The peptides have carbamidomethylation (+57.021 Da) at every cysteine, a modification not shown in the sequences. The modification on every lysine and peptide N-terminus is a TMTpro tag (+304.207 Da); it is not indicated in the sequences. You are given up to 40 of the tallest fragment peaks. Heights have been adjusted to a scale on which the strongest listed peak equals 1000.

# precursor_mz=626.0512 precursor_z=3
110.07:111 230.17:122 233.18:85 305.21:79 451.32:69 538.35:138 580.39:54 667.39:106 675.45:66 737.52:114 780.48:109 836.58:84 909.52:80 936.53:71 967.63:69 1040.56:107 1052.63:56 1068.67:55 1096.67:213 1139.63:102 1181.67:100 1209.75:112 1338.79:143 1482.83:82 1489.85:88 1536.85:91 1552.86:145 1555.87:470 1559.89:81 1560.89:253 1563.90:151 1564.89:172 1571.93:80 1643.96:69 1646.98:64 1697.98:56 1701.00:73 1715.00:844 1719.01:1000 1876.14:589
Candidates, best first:
- KVMELESK | confident
Calculated mass: 1875.1321 Da
Mass error: -0.2 ppm
Explained intensity: 33%
Bond coverage: 7 of 7
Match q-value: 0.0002
Fragment annotation:
110.07:111[unassigned] 230.17:122[unassigned] 233.18:85[unassigned] 305.21:79[whole tag] 451.32:69[y1+] 538.35:138[y2+] 580.39:54[unassigned] 667.39:106[y3+] 675.45:66[unassigned] 737.52:114[b1+] 780.48:109[y4+] 836.58:84[b2+] 909.52:80[y5+] 936.53:71[unassigned] 967.63:69[b3+] 1040.56:107[y6+] 1052.63:56[unassigned] 1068.67:55[a4+] 1096.67:213[b4+] 1139.63:102[y7+] 1181.67:100[unassigned] 1209.75:112[b5+] 1338.79:143[b6+] 1482.83:82[unassigned] 1489.85:88[unassigned] 1536.85:91[unassigned] 1552.86:145[unassigned] 1555.87:470[unassigned] 1559.89:81[unassigned] 1560.89:253[unassigned] 1563.90:151[unassigned] 1564.89:172[unassigned] 1571.93:80[unassigned] 1643.96:69[unassigned] 1646.98:64[unassigned] 1697.98:56[unassigned] 1701.00:73[unassigned] 1715.00:844[unassigned] 1719.01:1000[unassigned] 1876.14:589[precursor+]

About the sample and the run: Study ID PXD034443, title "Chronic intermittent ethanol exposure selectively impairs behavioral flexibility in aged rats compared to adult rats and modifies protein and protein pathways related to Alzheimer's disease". The analysed material came from Rattus norvegicus. Sample details: material: hippocampus; time: aged (70 weeks old at start); tmt mix: ethanol gavage and water gavage rats; fraction: 10. Enzymatic digestion was performed using trypsin. Analysis was carried out on Q Exactive HF.